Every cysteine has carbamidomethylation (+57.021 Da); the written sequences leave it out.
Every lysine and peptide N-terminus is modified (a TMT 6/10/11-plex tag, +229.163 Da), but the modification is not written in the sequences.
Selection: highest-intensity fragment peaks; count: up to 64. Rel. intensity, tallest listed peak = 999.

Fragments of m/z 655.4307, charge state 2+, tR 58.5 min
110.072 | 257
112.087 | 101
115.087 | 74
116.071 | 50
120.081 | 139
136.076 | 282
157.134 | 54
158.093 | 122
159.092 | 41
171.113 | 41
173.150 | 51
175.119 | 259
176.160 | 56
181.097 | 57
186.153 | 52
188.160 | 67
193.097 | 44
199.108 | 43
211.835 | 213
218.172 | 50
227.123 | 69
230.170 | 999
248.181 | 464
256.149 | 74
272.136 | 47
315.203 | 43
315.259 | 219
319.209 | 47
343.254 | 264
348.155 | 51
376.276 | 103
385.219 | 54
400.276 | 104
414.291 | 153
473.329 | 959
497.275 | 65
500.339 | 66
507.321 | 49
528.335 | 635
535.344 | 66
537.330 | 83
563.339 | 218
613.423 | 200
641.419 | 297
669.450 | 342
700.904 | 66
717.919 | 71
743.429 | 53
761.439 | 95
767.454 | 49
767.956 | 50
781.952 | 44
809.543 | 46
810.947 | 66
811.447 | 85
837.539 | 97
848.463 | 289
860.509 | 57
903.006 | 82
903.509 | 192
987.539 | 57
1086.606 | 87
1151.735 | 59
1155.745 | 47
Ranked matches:
1) LANIPVPK (99%)
PTMs: only the fixed ones
Molecular formula: C56[13C]8H110N12[15N]2O14
Backbone bonds with an ion: 6 of 7
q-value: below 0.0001
Protein: NAD(P)H-quinone oxidoreductase subunit H (ndhH, Q31ME6)
Residues: 89-96
Organism: Synechococcus elongatus
Stretches of unproven order: P5-V6
Assignments:
110.072 | 257 <n/a>
112.087 | 101 <n/a>
115.087 | 74 <n/a>
116.071 | 50 <n/a>
120.081 | 139 <n/a>
136.076 | 282 <n/a>
157.134 | 54 <n/a>
158.093 | 122 <n/a>
159.092 | 41 <n/a>
171.113 | 41 <n/a>
173.150 | 51 <n/a>
175.119 | 259 <n/a>
176.160 | 56 <n/a>
181.097 | 57 <n/a>
186.153 | 52 <n/a>
188.160 | 67 <n/a>
193.097 | 44 <n/a>
199.108 | 43 <n/a>
211.835 | 213 <n/a>
218.172 | 50 <n/a>
227.123 | 69 <n/a>
230.170 | 999 <intact tag>
248.181 | 464 <n/a>
256.149 | 74 <n/a>
272.136 | 47 <n/a>
315.203 | 43 <n/a>
315.259 | 219 <a1+>
319.209 | 47 <n/a>
343.254 | 264 <b1+>
348.155 | 51 <n/a>
376.276 | 103 <y1+>
385.219 | 54 <n/a>
400.276 | 104 <n/a>
414.291 | 153 <b2+>
473.329 | 959 <y2+>
497.275 | 65 <n/a>
500.339 | 66 <a3+>
507.321 | 49 <n/a>
528.335 | 635 <b3+>
535.344 | 66 <n/a>
537.330 | 83 <n/a>
563.339 | 218 <n/a>
613.423 | 200 <a4+>
641.419 | 297 <b4+>
669.450 | 342 <y4+>
700.904 | 66 <n/a>
717.919 | 71 <n/a>
743.429 | 53 <n/a>
761.439 | 95 <n/a>
767.454 | 49 <n/a>
767.956 | 50 <n/a>
781.952 | 44 <n/a>
809.543 | 46 <a6+>
810.947 | 66 <n/a>
811.447 | 85 <n/a>
837.539 | 97 <b6+>
848.463 | 289 <n/a>
860.509 | 57 <n/a>
903.006 | 82 <n/a>
903.509 | 192 <n/a>
987.539 | 57 <n/a>
1086.606 | 87 <n/a>
1151.735 | 59 <n/a>
1155.745 | 47 <n/a>
Apparently also in the isolation window: IGYPTVVRPSYVLGGR, 3+, precursor 655.05. Ions: 175.119 = y1+; 400.276 = b2+; 563.339 = b3+; 761.439 = b5+; 848.463 = y8+; 860.509 = b6+

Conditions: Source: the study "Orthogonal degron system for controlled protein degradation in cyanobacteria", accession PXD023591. Sample species: Synechococcus elongatus PCC 7942 = FACHB-805. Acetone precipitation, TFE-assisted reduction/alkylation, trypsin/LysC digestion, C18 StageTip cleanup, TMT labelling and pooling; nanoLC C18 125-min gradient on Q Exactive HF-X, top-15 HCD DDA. Sample details: strain: PCC 7942; method: TMT labelling, nanoLC-MS/MS Q Exactive HF-X, HCD DDA; mixed conditions: uninduced, 2 h induced, 4 h induced degron system (3 replicates each). The proteins underwent trypsin digestion.